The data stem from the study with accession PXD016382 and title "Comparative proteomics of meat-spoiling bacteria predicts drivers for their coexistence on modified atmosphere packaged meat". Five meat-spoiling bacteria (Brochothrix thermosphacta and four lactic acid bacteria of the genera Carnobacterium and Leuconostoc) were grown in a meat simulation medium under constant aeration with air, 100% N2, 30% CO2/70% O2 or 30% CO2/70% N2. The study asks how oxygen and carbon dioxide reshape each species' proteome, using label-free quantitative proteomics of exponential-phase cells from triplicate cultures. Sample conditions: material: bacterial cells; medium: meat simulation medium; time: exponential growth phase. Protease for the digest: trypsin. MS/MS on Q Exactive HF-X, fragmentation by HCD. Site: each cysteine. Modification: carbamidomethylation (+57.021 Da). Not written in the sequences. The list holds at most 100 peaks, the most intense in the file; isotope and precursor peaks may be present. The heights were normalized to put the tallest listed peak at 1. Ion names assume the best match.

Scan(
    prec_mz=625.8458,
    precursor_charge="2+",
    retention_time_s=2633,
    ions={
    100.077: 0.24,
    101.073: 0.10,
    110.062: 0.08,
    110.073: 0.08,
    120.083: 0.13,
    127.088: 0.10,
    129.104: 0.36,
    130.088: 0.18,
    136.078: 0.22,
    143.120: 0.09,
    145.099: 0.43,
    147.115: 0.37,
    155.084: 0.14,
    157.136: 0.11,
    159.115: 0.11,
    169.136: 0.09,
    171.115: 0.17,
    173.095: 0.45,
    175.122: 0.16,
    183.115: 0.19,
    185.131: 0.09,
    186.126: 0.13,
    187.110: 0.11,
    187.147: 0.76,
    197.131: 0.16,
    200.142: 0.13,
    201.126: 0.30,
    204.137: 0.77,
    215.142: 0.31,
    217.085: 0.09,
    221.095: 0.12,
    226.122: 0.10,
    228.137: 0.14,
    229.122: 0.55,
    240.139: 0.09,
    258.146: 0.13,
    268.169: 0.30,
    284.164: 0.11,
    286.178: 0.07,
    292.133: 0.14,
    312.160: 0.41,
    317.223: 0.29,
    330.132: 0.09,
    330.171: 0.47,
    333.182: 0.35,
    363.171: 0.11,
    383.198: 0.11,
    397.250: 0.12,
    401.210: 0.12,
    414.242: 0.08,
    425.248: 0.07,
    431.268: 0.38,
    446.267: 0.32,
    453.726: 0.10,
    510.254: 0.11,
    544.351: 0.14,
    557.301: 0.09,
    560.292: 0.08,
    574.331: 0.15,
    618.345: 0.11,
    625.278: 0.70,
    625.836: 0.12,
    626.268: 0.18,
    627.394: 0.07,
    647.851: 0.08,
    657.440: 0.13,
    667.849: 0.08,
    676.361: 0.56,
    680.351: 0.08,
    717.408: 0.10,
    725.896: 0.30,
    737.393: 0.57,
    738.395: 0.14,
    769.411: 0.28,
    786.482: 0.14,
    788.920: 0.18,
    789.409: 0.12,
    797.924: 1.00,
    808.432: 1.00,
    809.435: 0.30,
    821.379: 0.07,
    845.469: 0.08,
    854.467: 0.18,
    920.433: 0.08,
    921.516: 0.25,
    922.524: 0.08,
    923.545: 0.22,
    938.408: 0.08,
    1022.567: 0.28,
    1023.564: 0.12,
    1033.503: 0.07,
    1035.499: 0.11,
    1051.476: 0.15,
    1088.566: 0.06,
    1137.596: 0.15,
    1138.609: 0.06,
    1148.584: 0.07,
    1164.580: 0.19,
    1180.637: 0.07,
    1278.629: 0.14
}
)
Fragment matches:
147.12  y1
333.18  y3
446.27  y4
574.33  y5
737.39  y6
808.43  y7
921.52  y8
1022.57  y9
1137.60  y10
229.12  b2
330.17  b3
129.10  y1-H2O
130.09  y1-NH3
258.15  y2-H2O
557.30  y5-NH3
560.29  y10-H2O++
312.16  b3-H2O
425.25  b4-H2O
201.13  a2
268.17  internal TLA-H2O
286.18  internal TLA
363.17  internal AYQ
401.21  internal DTLA
101.07  imm. Q
136.08  imm. Y
738.40  y6 isotope
809.44  y7 isotope
922.52  y8 isotope
1023.56  y9 isotope
Proposed peptide: LDTLAYQIGEK
Probability correct: 98%
Explained intensity: 37%; Bonds covered: 9 of 10; Observed mass: 1249.677 Da; Order not fixed by the main ion series: G9-E10